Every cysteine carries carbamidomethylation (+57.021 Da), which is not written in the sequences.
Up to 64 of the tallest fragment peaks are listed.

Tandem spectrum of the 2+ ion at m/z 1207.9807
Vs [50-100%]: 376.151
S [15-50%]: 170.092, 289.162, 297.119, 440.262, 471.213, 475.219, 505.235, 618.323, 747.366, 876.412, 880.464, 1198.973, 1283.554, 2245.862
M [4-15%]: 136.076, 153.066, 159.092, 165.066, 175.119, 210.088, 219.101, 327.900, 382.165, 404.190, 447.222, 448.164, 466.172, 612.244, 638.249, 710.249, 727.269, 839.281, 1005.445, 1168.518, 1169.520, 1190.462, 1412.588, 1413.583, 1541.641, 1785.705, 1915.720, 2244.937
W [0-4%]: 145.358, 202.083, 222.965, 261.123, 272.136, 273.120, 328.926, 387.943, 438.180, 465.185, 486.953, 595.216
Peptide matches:
  (+42.01)-QGSWEDEEEDYEEELTDNR - strong
Molecular formula: C99H139N25O46; Calculated mass: 2413.9306 Da; Backbone bonds with an ion: 13 of 18; Organism: Homo sapiens; Residues whose order the peaks leave open: Q1-E5, D6-E7
Annotated peaks: 289.162 = y2, 505.235 = y4, 618.323 = y5, 1283.554 = y10, 876.412 = y7, 1198.973 = p-H2O^2, 297.119 = b3-H2O, 747.366 = y6, 1541.641 = y12, 404.190 = y3, 1785.705 = y14, 210.088 = b2-H2O, 1413.583 = y11 iso1, 1005.445 = y8, 1412.588 = y11, 1169.520 = y9 iso1, 159.092 = imm. W, 175.119 = y1, 136.076 = imm. Y, 1168.518 = y9, 612.244 = b5-H2O, 727.269 = b6-H2O, 272.136 = y2-NH3

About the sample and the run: The sample under study is from Homo sapiens. Proteins were cut into peptides with trypsin. Fragment ions were generated by HCD.